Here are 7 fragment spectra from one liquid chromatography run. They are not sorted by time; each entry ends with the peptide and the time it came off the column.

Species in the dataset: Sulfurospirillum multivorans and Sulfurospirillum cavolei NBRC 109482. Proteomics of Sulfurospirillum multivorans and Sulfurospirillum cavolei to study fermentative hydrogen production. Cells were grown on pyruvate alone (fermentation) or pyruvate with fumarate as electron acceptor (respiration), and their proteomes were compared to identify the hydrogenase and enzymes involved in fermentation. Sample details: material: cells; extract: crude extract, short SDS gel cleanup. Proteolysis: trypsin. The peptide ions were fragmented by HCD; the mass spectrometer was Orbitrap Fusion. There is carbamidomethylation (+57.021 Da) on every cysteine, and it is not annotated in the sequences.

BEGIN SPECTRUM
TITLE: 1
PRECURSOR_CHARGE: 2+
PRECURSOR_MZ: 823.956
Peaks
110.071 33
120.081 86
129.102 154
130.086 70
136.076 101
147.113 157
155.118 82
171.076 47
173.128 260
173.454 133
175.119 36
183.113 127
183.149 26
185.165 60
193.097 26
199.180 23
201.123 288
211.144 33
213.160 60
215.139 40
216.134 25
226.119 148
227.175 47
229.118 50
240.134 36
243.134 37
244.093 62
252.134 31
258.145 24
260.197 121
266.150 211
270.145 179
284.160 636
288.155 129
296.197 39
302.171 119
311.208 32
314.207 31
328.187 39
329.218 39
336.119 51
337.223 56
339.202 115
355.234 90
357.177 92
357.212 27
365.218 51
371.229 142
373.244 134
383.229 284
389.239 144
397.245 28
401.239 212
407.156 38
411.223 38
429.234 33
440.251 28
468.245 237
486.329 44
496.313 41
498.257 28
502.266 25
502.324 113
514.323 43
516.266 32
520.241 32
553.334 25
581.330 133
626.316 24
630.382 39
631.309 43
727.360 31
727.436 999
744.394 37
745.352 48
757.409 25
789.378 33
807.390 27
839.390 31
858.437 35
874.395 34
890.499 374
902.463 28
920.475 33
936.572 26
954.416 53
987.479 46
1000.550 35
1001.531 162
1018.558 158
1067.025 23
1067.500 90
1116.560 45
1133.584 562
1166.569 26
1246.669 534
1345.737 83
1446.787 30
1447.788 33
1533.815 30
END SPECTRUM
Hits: {"ISTVLDQYPQIEIK": "99%"}
Identified fragments:
y(6)+ 727.44
b(3)-H2O+ 284.16
y(9)+ 1133.58
y(10)+ 1246.67
y(7)+ 890.50
b(2)+ 201.12
b(4)-H2O+ 383.23
a(2)+ 173.13
PQIE internal 468.25
b(4)+ 401.24
STV-H2O internal 270.15
y(8)-NH3+ 1001.53
y(8)+ 1018.56
y(1)+ 147.11
y(1)-H2O+ 129.10
PQ internal 226.12
y(3)+ 389.24
y(3)-H2O+ 371.23
a(4)+ 373.24
PQIEI internal 581.33
STV internal 288.16
b(2)-H2O+ 183.11
y(2)+ 260.20
b(3)+ 302.17
PQI internal 339.20
y(4)+ 502.32
imm(Y) 136.08
LDQ internal 357.18
y(11)+ 1345.74
y(1)-NH3+ 130.09
DQ internal 244.09
VL internal 213.16
VL-CO internal 185.17
LD internal 229.12
y(9)-NH3+ 1116.56
a(5)+ 486.33
b(5)+ 514.32
b(5)-H2O+ 496.31
IE-CO internal 215.14
TVL-H2O internal 296.20
VLD internal 328.19
y(5)+ 630.38
DQY internal 407.16
IE internal 243.13
y(8)-H2O+ 1000.55
y(12)+ M+1 1447.79
TVLD internal 429.23
b(8)+ 920.48
LDQY internal 520.24
TVL internal 314.21
y(12)+ 1446.79
y(13)+ 1533.82
b(8)-H2O+ 902.46
b(7)+ 757.41
YPQI internal 502.27
Retention time: 61.8 min

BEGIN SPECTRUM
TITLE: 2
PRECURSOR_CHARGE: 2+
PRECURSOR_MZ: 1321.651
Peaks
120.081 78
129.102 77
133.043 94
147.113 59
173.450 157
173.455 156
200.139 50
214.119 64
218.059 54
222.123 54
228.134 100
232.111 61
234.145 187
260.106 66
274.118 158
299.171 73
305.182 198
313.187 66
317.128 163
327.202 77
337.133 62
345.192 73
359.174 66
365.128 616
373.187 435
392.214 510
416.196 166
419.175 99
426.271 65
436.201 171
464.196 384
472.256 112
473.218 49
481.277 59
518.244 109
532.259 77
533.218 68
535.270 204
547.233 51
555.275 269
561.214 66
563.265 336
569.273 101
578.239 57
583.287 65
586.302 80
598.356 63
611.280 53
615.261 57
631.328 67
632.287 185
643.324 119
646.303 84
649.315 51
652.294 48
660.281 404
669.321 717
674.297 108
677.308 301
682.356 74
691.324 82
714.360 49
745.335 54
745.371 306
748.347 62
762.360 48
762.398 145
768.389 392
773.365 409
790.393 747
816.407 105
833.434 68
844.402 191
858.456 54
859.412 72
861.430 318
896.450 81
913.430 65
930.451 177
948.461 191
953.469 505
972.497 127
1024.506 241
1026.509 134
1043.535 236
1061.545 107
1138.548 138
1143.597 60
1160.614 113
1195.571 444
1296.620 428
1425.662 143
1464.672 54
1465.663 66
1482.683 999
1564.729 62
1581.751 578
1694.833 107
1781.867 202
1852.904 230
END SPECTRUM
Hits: {"FGCVVNIASIVGETGNAGQVNYSASK": "99%"}
Identified fragments:
y(15)+ 1482.68
b(7)+ 790.39
y(6)+ 669.32
b(3)+ 365.13
y(16)+ 1581.75
y(4)+ 392.21
y(9)+ 953.47
y(12)+ 1195.57
y(13)+ 1296.62
b(7)-NH3+ 773.37
b(6)-NH3+ 660.28
y(7)+ 768.39
b(4)+ 464.20
b(5)+ 563.27
b(8)+ 861.43
b(6)+ 677.31
y(5)+ 555.28
y(10)+ 1024.51
b(10)-H2O+ 1043.54
y(19)+ 1852.90
a(5)+ 535.27
y(18)+ 1781.87
y(3)+ 305.18
b(9)+ 948.46
b(8)-NH3+ 844.40
y(2)+ 234.15
b(9)-H2O+ 930.45
a(4)+ 436.20
GCVV internal 416.20
GCV internal 317.13
a(7)+ 762.40
y(14)+ 1425.66
y(11)+ 1138.55
b(11)+ 1160.61
y(17)+ 1694.83
b(10)+ 1061.55
NI internal 228.13
imm(C(cam)) 133.04
y(8)+ 896.45
imm(F) 120.08
VNI internal 327.20
y(1)-H2O+ 129.10
NIA internal 299.17
a(8)+ 833.43
CV internal 260.11
y(15)-NH3+ 1465.66
VVN internal 313.19
CVV internal 359.17
VVNI internal 426.27
VN internal 214.12
a(3)+ 337.13
y(16)-NH3+ 1564.73
CV-CO internal 232.11
b(11)-NH3+ 1143.60
y(1)+ 147.11
y(15)-H2O+ 1464.67
GC internal 218.06
a(6)+ 649.32
NI-CO internal 200.14
CVVN internal 473.22
y(6)-NH3+ 652.29
Retention time: 71.8 min

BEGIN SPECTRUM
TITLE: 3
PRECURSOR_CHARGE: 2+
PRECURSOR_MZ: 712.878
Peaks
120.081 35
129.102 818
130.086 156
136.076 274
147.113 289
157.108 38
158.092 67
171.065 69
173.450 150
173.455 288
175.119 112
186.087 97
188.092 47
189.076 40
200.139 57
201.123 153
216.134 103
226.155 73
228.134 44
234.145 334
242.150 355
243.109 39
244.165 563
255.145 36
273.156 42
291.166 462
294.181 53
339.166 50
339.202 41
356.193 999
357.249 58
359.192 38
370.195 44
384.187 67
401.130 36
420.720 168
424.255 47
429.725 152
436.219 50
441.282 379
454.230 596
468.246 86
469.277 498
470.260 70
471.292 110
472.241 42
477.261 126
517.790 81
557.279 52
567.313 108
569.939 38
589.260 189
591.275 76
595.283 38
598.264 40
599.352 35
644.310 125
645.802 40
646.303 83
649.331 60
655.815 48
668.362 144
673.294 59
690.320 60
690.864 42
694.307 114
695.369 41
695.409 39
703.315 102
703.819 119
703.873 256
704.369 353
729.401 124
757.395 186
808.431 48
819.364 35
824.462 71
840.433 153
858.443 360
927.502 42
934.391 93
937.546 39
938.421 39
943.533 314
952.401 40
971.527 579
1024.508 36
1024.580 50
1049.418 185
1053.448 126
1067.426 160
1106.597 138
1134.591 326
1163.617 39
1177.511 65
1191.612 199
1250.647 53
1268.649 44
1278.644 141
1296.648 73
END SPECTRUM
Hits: {"RNASQSITIYGSK": "99%"}
Identified fragments:
y(1)-H2O+ 129.10
y(4)+ 454.23
b(9)+ 971.53
y(3)+ 291.17
b(8)+ 858.44
p-NH3++ 704.37
y(2)+ 234.15
b(10)+ 1134.59
a(9)+ 943.53
y(1)+ 147.11
imm(Y) 136.08
p-H2O++ 703.87
b(11)+ 1191.61
b(7)+ 757.40
b(8)-H2O++ 420.72
y(1)-NH3+ 130.09
b(8)-H2O+ 840.43
SI internal 201.12
b(8)++ 429.73
y(6)+ 668.36
b(12)+ 1278.64
a(10)+ 1106.60
b(9)-H2O++ 477.26
b(6)+ 644.31
a(7)+ 729.40
y(5)+ 567.31
y(2)-H2O+ 216.13
NA internal 186.09
NA-CO internal 158.09
y(12)-H2O+ 1250.65
b(5)+ 557.28
y(4)-H2O+ 436.22
b(7)-H2O++ 370.20
y(12)+ 1268.65
y(3)-H2O+ 273.16
a(11)+ 1163.62
Retention time: 25.2 min

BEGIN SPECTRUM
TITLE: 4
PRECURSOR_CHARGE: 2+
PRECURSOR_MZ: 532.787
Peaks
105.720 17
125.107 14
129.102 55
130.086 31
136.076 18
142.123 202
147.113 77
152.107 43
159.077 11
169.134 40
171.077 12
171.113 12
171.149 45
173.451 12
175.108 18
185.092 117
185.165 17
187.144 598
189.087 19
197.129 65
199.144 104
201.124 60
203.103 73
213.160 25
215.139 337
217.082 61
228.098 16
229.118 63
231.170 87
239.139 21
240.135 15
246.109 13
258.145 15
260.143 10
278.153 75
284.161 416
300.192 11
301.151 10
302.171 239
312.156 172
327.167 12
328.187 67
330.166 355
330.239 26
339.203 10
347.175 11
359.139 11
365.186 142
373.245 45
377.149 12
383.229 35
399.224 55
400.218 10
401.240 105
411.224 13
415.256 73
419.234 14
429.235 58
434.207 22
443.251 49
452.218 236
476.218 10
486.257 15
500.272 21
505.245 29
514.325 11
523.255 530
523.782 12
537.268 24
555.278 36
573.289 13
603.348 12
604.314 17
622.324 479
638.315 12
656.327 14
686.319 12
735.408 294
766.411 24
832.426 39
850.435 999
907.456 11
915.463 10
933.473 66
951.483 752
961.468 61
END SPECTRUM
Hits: {"ITDLVASSMK": "99%"}
Identified fragments:
y(8)+ 850.44
y(9)+ 951.48
a(2)+ 187.14
y(5)+ 523.26
y(6)+ 622.32
b(3)+ 330.17
b(2)+ 215.14
y(7)+ 735.41
a(3)+ 302.17
y(4)+ 452.22
b(3)-H2O+ 312.16
y(3)+ 365.19
y(1)+ 147.11
y(2)+ 278.15
a(4)+ 415.26
DLV internal 328.19
y(9)-H2O+ 933.47
b(2)-H2O+ 197.13
DL internal 229.12
TD internal 217.08
DL-CO internal 201.12
TDLV internal 429.24
y(1)-H2O+ 129.10
DLVA internal 399.22
b(4)+ 443.25
y(8)-H2O+ 832.43
y(1)-NH3+ 130.09
y(5)-H2O+ 505.25
LV internal 213.16
y(4)-H2O+ 434.21
TD-CO internal 189.09
y(6)-H2O+ 604.31
LV-CO internal 185.17
ASS-H2O internal 228.10
VAS internal 258.15
VAS-H2O internal 240.14
ASS internal 246.11
VA internal 171.11
p-H2O++ 523.78
ASSM internal 377.15
y(3)-H2O+ 347.18
AS internal 159.08
y(2)-H2O+ 260.14
Retention time: 37.2 min

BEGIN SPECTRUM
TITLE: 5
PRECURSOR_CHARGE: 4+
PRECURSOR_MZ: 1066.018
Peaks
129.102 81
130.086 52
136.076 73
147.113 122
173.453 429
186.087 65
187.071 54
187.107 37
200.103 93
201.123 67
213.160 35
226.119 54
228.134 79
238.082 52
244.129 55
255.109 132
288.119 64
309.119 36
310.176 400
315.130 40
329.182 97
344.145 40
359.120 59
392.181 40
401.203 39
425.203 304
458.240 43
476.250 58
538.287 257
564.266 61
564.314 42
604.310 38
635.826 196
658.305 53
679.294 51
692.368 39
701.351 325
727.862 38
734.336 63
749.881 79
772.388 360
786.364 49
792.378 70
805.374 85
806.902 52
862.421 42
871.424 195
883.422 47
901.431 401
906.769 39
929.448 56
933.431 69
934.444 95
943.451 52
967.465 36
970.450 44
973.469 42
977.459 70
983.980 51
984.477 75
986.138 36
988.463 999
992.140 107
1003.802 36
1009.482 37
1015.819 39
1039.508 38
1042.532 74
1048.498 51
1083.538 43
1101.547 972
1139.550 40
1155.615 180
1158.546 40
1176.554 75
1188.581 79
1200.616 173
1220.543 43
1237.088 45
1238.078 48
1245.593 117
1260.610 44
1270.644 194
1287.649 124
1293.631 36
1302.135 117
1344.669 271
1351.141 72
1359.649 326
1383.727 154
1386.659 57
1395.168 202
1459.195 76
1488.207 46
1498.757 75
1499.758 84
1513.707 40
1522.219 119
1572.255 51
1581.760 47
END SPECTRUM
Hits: {"AGVTFQTSHLLDIDNEGSVFKDDLDAQGSVLSEAYLDYK": "99%"}
Identified fragments:
y(8)+ 988.46
y(9)+ 1101.55
y(7)+ 901.43
y(2)+ 310.18
y(6)+ 772.39
b(25)++ 1359.65
y(5)+ 701.35
y(3)+ 425.20
y(12)+ 1344.67
y(4)+ 538.29
b(26)++ 1395.17
b(12)++ 635.83
b(16)++ 871.42
b(12)+ 1270.64
b(11)+ 1155.62
y(10)+ 1200.62
b(13)+ 1383.73
y(11)+ 1287.65
y(1)+ 147.11
b(29)-H2O++ 1522.22
b(23)++ 1245.59
b(24)++ 1302.14
b(28)+++ 992.14
b(4)+ 329.18
b(18)-H2O++ 934.44
AQ internal 200.10
b(14)+ M+1 1499.76
y(1)-H2O+ 129.10
b(3)+ 228.13
b(14)++ 749.88
y(21)++ 1188.58
b(27)++ 1459.20
b(14)+ 1498.76
b(19)-NH3++ 984.48
b(10)+ 1042.53
imm(Y) 136.08
b(25)-NH3++ 1351.14
VT internal 201.12
QG internal 186.09
SEA internal 288.12
DNE internal 359.12
b(5)+ 476.25
b(26)-NH3++ 1386.66
b(9)+ 929.45
KD internal 244.13
EG internal 187.07
b(18)++ 943.45
b(15)++ 806.90
y(1)-NH3+ 130.09
b(19)-H2O++ 983.98
b(30)-NH3++ 1572.26
y(7)-H2O+ 883.42
b(23)-NH3++ 1237.09
y(23)++ 1260.61
y(8)-H2O+ 970.45
b(5)-H2O+ 458.24
y(9)-H2O+ 1083.54
b(16)-H2O++ 862.42
YLD internal 392.18
DID internal 344.15
DAQ internal 315.13
b(25)+++ 906.77
LSEA internal 401.20
b(13)++ 692.37
y(13)-H2O++ 727.86
b(6)+ 604.31
SV internal 187.11
b(24)-NH3++ 1293.63
VL internal 213.16
Retention time: 120.1 min

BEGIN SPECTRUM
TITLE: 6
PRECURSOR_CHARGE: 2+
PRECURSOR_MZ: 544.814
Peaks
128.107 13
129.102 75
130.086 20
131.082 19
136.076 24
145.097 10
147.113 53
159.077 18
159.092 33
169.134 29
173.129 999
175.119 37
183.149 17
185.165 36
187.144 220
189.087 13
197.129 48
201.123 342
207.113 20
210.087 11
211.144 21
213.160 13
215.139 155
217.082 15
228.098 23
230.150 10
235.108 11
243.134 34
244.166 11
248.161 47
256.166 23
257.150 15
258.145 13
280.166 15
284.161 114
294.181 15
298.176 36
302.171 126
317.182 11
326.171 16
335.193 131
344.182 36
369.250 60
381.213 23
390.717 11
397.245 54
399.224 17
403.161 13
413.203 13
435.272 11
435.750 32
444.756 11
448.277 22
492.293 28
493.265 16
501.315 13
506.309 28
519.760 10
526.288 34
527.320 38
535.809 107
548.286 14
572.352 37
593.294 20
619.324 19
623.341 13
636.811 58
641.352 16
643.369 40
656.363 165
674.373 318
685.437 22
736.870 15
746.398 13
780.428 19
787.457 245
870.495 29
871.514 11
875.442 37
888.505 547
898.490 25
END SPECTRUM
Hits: {"SLTLEPLSTK": "99%"}
Identified fragments:
a(2)+ 173.13
y(8)+ 888.51
b(2)+ 201.12
y(6)+ 674.37
y(7)+ 787.46
LT-CO internal 187.14
y(6)-H2O+ 656.36
LT internal 215.14
y(3)+ 335.19
b(3)+ 302.17
b(3)-H2O+ 284.16
p-H2O++ 535.81
y(1)-H2O+ 129.10
b(4)-H2O+ 397.25
y(1)+ 147.11
LT-H2O internal 197.13
y(2)+ 248.16
y(5)-H2O+ 527.32
PLS internal 298.18
TLE internal 344.18
b(5)-H2O+ 526.29
LE internal 243.13
y(8)-H2O++ 435.75
y(8)-H2O+ 870.50
y(9)-H2O++ 492.29
y(4)+ 448.28
PL internal 211.14
y(1)-NH3+ 130.09
PL-CO internal 183.15
PLST internal 399.22
TLE-H2O internal 326.17
b(6)+ 641.35
PLS-H2O internal 280.17
ST internal 189.09
b(6)-H2O+ 623.34
y(3)-H2O+ 317.18
y(8)++ 444.76
y(2)-H2O+ 230.15
Retention time: 44.3 min

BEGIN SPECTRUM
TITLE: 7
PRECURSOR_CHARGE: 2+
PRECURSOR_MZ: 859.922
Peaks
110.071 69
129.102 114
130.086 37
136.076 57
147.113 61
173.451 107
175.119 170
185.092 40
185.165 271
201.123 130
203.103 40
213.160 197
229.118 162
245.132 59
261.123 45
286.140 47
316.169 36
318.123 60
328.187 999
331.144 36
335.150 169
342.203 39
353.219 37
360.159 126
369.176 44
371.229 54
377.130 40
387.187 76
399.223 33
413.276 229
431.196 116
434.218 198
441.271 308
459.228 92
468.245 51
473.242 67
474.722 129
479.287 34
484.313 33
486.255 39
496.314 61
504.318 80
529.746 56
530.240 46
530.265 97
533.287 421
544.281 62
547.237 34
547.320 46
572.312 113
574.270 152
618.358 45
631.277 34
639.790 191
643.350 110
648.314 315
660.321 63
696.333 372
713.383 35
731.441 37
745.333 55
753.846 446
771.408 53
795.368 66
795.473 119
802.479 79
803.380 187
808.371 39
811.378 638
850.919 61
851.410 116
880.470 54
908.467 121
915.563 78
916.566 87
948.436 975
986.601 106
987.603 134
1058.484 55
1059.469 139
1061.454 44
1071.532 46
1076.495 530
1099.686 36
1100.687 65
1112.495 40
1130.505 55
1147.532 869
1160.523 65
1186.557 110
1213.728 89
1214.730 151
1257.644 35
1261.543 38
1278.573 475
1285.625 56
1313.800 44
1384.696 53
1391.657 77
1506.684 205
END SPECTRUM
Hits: {"IVDLMAQHYDVVCR": "99%"}
Identified fragments:
b(3)+ 328.19
y(7)+ 948.44
y(9)+ 1147.53
y(6)+ 811.38
y(8)+ 1076.50
y(10)+ 1278.57
y(12)++ 753.85
y(4)+ 533.29
y(11)++ 696.33
y(5)+ 648.31
b(4)+ 441.27
a(2)+ 185.17
a(4)+ 413.28
y(12)+ 1506.68
y(3)+ 434.22
b(2)+ 213.16
y(10)++ 639.79
y(13)++ 803.38
y(1)+ 175.12
y(2)+ 335.15
DL internal 229.12
y(9)++ 574.27
y(8)-NH3+ 1059.47
DL-CO internal 201.12
y(7)++ 474.72
DLM internal 360.16
b(8)+ 908.47
p-NH3++ 851.41
DLMA internal 431.20
b(5)+ 572.31
b(6)+ 643.35
b(10)+ 1186.56
VDLM internal 459.23
y(11)+ 1391.66
imm(H) 110.07
p-H2O++ 850.92
y(2)-NH3+ 318.12
LM internal 245.13
imm(Y) 136.08
b(11)+ 1285.63
y(8)-H2O++ 529.75
y(9)-NH3+ 1130.51
y(8)-H2O+ 1058.48
y(12)-NH3++ 745.33
a(8)+ 880.47
b(12)+ 1384.70
b(7)+ 771.41
b(9)+ 1071.53
y(8)-NH3++ 530.24
y(10)-NH3+ 1261.54
LMA internal 316.17
MAQ internal 331.14
Retention time: 50.8 min